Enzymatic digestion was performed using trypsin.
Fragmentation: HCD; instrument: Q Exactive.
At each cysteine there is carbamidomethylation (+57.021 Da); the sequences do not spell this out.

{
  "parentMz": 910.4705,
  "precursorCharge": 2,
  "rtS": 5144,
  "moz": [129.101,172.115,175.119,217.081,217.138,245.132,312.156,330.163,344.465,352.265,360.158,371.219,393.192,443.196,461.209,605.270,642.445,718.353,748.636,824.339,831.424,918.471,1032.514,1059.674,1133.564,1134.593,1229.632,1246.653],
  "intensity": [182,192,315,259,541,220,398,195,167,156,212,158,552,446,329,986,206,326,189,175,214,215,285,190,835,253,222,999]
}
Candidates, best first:
1) MIDTILTNSLLPDMSR	confident
Mods: none
Elemental formula: C77H134N20O26S2
Calculated mass: 1818.9220 Da
Mass error: +2.5 ppm
Share of listed intensity explained: 69%
Neutral mass: 1818.926 Da
Assigned peaks: 175.119 (y1), 217.081 (int. DT), 217.138 (a2), 245.132 (b2), 360.158 (b3), 393.192 (y3), 443.196 (b4-H2O), 461.209 (b4), 605.270 (y5), 718.353 (y6), 918.471 (y8), 1032.514 (y9), 1133.564 (y10), 1246.653 (y11)